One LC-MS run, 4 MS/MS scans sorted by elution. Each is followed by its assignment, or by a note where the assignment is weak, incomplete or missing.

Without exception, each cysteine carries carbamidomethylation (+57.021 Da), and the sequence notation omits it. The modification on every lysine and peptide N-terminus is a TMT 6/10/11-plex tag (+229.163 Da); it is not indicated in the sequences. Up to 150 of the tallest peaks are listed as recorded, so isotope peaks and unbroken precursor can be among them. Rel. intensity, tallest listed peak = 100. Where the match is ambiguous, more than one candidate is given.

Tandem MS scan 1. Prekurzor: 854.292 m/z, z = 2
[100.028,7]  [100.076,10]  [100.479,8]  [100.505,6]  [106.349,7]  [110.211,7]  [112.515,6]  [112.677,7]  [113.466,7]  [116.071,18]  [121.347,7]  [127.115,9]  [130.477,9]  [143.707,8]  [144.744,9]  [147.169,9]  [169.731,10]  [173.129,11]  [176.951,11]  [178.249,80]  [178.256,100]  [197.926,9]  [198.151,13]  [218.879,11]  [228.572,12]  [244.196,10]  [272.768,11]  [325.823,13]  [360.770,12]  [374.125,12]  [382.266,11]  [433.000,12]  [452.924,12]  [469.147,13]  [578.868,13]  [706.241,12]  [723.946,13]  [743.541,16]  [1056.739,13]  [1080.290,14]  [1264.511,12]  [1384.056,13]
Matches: unknown

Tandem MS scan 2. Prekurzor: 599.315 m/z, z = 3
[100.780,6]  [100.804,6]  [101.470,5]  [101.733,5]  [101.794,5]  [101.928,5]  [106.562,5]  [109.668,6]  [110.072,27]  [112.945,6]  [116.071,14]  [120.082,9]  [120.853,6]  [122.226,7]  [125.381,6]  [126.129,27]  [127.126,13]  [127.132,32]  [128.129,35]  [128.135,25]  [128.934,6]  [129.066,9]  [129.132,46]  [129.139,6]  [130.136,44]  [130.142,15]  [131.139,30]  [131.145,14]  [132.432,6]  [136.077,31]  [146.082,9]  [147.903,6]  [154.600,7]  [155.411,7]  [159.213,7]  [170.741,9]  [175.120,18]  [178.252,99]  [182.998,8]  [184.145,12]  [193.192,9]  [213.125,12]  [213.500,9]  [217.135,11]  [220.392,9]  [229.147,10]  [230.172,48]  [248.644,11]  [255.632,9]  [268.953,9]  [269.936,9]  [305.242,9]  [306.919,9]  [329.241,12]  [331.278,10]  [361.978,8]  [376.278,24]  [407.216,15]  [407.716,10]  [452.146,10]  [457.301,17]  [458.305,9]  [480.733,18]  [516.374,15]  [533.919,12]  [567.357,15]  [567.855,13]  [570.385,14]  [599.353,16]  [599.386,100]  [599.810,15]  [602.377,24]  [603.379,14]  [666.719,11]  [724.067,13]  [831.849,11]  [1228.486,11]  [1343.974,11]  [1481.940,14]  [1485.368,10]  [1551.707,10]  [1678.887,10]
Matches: no reliable match

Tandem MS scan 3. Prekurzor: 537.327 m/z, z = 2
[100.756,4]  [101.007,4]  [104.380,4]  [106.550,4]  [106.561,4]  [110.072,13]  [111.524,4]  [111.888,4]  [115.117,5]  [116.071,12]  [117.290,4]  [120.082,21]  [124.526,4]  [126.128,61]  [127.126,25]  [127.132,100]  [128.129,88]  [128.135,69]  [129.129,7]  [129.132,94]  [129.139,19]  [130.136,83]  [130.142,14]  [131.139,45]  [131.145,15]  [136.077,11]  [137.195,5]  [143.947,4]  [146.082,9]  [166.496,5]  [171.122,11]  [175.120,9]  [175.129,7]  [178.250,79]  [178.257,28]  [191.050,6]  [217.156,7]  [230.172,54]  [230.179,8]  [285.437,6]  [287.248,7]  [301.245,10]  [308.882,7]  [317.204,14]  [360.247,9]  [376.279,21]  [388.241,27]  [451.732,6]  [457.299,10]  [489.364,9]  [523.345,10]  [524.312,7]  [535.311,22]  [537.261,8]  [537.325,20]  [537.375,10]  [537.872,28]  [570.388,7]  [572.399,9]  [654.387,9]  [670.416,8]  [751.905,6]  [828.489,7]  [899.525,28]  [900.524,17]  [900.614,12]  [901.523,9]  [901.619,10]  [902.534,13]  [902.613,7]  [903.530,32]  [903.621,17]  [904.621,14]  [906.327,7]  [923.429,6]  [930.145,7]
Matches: no reliable match

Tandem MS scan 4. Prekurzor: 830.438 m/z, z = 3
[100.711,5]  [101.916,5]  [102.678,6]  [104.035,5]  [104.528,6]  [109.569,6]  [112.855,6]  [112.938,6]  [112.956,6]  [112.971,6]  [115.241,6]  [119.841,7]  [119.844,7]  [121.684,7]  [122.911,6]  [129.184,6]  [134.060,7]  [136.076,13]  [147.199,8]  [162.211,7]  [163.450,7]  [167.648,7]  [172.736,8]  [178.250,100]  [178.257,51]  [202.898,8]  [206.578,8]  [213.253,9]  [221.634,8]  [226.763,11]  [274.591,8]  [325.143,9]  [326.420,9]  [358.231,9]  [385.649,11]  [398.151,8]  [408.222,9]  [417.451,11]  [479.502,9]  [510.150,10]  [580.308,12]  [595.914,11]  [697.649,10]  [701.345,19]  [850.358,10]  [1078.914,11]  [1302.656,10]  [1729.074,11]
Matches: unknown

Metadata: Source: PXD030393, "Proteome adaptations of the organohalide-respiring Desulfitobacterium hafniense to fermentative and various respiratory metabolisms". The sample is from Desulfitobacterium hafniense DCB-2. Recorded for this sample: strain: DCB-2; material: cells; extract: OFF-Gel peptide fraction; fraction: 08. Proteolytic enzyme: trypsin. Mass spectrometer Orbitrap Fusion Lumos, fragmentation HCD.